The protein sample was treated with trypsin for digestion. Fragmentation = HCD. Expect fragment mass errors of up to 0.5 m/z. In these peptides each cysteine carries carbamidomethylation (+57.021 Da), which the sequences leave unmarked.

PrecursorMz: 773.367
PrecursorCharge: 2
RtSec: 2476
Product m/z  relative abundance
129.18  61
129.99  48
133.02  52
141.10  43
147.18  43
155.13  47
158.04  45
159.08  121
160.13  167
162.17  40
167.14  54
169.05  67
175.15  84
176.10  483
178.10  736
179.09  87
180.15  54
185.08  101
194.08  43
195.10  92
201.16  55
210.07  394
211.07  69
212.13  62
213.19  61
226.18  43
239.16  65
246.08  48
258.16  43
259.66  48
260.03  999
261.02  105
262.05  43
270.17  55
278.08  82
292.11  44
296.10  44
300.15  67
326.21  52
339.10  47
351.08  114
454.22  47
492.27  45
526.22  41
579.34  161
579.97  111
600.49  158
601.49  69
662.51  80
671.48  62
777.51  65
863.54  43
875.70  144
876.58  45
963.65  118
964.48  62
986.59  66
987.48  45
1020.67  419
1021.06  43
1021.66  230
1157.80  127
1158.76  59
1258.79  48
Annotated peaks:
ion	m/z
y1+ +R	175.15
y2+ +A	246.08
y4+ +VF	492.27
y6+ +VA	662.51
y7+ +D	777.51
y9+ +GE	963.65
y10+ +G	1020.67
y11+ +H	1157.80
y11++	579.34
y12+ +T	1258.79
b2+ +AS	159.08
b5+ +ETH	526.22
b2-H2O+	141.10
b3-H2O+	270.17
a3+	260.03
y9+ M+1	964.48
y11+ M+1	1158.76
Peptide candidates:
#1 ASETHGGEDVAVFAR	high, 99%
Modifications: none
Calculated mass: 1544.7219 Da
Intensity explained: 35%
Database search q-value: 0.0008
Precursor neutral mass: 1544.719 Da
Cleavage: one end was not made by the enzyme
Order not fixed by the main ion series: A1-S2, G7-E8, V10-A11, V12-F13